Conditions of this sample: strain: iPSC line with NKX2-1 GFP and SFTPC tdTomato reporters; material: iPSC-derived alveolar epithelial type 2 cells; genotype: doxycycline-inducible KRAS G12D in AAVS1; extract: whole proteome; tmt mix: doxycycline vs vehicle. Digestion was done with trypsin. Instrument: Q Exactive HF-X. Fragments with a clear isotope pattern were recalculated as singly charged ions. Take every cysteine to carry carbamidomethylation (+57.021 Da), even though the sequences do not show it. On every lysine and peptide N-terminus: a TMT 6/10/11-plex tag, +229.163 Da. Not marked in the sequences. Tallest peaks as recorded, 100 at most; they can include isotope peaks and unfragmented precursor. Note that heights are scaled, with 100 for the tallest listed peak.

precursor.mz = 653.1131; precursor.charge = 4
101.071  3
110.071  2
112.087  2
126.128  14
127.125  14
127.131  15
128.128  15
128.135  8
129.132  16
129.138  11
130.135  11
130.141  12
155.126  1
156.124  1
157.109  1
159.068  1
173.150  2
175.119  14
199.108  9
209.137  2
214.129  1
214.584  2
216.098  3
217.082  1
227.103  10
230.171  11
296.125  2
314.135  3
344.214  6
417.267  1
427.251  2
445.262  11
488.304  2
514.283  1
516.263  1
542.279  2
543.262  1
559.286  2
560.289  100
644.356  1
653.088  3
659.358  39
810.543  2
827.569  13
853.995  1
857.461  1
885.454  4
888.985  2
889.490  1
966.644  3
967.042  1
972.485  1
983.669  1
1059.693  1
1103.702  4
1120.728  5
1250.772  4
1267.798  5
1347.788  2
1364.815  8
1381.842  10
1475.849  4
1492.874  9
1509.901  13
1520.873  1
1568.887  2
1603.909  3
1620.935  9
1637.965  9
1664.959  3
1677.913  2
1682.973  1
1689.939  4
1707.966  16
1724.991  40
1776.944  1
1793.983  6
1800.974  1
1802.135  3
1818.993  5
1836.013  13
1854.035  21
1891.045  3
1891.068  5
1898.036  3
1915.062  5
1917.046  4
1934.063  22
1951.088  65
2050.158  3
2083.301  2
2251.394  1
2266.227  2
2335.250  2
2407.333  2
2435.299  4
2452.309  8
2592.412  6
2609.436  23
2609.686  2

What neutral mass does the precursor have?
It comes to 2608.423 Da, via (m/z − 1.00728) × 4.

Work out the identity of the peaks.
175.119,y1 +R
827.569,y5
983.669,y6 +R
1120.728,y7 +H
1267.798,y8 +F
1381.842,y9 +N
1509.901,y10 +Q
1637.965,y11 +Q
1724.991,y12 +S
1854.035,y13 +E
1951.088,y14 +P
2050.158,y15 +V
2266.227,y17 +TD
344.214,b1 +N
445.262,b2 +T
560.289,b3 +D
659.358,b4 +V
885.454,b6 +PE
972.485,b7 +S
157.109,y1-H2O
810.543,y5-NH3
966.644,y6-NH3
1103.702,y7-NH3
1250.772,y8-NH3
1364.815,y9-NH3
1492.874,y10-NH3
1620.935,y11-NH3
1707.966,y12-NH3
853.995,y12-H2O 2+
1836.013,y13-H2O
1934.063,y14-NH3
967.042,y14-H2O 2+
427.251,b2-H2O
542.279,b3-H2O
543.262,b3-NH3
417.267,a2
857.461,a6
2609.436,precursor
199.108,PE-CO internal
216.098,SQ internal
217.082,TD internal
227.103,PE internal
296.125,PES-H2O internal
314.135,PES internal
101.071,imm. Q
110.071,imm. H
112.087,imm. R-NH3
230.171,intact tag
126.128,reporter ion
127.125,reporter ion
127.131,reporter ion
128.128,reporter ion
128.135,reporter ion
129.132,reporter ion
129.138,reporter ion
130.135,reporter ion
130.141,reporter ion

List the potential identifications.
NTDVPESQQNFHRPVKVR
Match confidence: 99%